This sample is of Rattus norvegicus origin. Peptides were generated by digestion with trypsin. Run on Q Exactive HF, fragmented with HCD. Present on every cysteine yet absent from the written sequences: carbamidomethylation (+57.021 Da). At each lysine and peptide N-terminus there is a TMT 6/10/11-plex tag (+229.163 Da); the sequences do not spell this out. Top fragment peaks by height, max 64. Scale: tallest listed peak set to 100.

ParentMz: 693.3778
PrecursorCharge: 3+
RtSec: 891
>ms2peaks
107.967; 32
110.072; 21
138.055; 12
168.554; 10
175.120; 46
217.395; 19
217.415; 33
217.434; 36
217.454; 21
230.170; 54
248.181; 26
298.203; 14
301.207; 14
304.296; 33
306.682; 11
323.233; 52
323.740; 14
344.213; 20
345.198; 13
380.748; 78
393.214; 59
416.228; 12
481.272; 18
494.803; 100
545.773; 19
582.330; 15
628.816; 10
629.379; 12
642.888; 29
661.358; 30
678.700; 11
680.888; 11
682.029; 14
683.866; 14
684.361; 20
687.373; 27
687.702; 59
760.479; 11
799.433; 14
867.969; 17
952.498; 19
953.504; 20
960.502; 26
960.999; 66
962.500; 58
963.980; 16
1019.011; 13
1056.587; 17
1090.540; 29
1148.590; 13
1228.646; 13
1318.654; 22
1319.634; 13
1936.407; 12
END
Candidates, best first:
* NHTHQQDIDDLKR [uncertain, 50%]
* NHTHQQDLDDLKR [uncertain, 50%]
I/L variants: identical fragment masses.
Neutral mass: 2077.112 Da
Peak identities for the leading candidate: 175.120 y1, 323.233 y3^2, 760.479 y4, 380.748 y4^2, 494.803 y6^2, 799.433 y11^2, 867.969 y12^2, 344.213 b1, 481.272 b2, 582.330 b3, 1090.540 b7, 545.773 b7^2, 1318.654 b9, 952.498 b12^2, 687.373 precursor-H2O^3, 687.702 precursor-NH3^3, 110.072 immonium H, 230.170 intact tag